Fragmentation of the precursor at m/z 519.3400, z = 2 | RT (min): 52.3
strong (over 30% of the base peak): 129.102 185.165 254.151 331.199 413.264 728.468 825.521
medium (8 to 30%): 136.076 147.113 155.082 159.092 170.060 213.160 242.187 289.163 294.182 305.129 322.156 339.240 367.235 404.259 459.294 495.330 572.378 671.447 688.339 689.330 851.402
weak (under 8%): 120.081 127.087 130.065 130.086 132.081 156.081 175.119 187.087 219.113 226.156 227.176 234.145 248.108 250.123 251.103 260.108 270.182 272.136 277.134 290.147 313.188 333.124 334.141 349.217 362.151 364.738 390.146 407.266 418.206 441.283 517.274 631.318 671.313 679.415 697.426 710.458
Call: LVPGVLKPSK
Conf.: high, 99%
Modifications: none
Elemental formula: C49H88N12O12
Monoisotopic mass: 1036.6645 Da
Mass error: +0.9 ppm
Share of listed intensity explained: 69%
Bond coverage: 8 of 9
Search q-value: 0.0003
Protein match: PTS system, N-acetylglucosamine-specific IIBC component (nagE, D5REM5)
Location: 456-465
Protein's organism: Fusobacterium nucleatum
Precursor neutral mass: 1036.665 Da
Residues the ladder does not order: L1-V2
Explained peaks:
  147.113 y1
  234.145 y2
  331.199 y3
  459.294 y4
  572.378 y5
  671.447 y6
  728.468 y7
  364.738 y7++
  825.521 y8
  413.264 y8++
  213.160 b2
  367.235 b4
  129.102 y1-H2O
  130.086 y1-NH3
  313.188 y3-H2O
  441.283 y4-H2O
  710.458 y7-H2O
  404.259 y8-H2O++
  185.165 a2
  339.240 a4
  127.087 int PG-CO
  155.082 int PG
  226.156 int KP
  242.187 int LK
  254.151 int VPG
  270.182 int GVL
  495.330 int PGVLK

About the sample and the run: Taxon: Fusobacterium nucleatum subsp. nucleatum ATCC 23726. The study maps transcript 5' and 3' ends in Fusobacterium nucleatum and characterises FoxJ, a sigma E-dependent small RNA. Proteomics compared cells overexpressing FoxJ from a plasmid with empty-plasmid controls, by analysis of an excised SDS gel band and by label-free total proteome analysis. Peptides were produced with trypsin as the protease. Setup: Orbitrap Fusion, HCD.